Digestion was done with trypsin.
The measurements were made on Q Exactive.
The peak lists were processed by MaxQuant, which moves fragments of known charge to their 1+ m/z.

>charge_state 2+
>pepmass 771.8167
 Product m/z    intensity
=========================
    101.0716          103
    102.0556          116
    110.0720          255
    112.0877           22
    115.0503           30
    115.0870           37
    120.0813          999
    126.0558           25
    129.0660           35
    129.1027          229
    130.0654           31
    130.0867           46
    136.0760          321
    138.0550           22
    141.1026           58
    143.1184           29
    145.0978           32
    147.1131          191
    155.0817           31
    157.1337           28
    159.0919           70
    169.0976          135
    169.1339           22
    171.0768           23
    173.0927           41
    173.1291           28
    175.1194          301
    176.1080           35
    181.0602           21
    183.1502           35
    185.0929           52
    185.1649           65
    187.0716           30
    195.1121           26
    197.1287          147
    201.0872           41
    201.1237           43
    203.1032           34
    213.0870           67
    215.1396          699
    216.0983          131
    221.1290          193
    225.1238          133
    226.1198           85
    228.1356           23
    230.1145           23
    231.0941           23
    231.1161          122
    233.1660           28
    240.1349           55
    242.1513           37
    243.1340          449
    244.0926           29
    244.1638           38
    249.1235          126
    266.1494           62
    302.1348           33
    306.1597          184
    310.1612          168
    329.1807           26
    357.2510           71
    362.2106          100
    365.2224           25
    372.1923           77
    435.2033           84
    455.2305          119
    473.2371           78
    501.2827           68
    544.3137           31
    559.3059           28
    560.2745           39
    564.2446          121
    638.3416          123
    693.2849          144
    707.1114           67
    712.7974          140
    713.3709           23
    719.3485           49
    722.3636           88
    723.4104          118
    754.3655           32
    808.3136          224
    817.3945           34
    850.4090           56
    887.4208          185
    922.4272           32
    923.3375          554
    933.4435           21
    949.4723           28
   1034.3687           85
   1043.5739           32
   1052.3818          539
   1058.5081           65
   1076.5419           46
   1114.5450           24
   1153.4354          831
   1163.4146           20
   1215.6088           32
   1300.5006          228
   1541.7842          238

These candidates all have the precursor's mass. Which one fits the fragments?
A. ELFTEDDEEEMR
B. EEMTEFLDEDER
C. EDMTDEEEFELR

Candidate A. Matched ions (b and y): 11 for A, 1 for B and 1 for C.

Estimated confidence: firm
Fragment ions: [(102.0556, "a1"), (112.0877, "imm R-NH3"), (120.0813, "imm F"), (175.1194, "y1"), (215.1396, "a2"), (221.1290, "int. FT-CO"), (225.1238, "b2-H2O"), (243.1340, "b2"), (249.1235, "int. FT"), (306.1597, "y2"), (362.2106, "a3"), (372.1923, "b3-H2O"), (435.2033, "y3"), (473.2371, "b4-H2O"), (564.2446, "y4"), (693.2849, "y5"), (808.3136, "y6"), (923.3375, "y7"), (1034.3687, "y8-H2O"), (1052.3818, "y8"), (1153.4354, "y9"), (1300.5006, "y10")]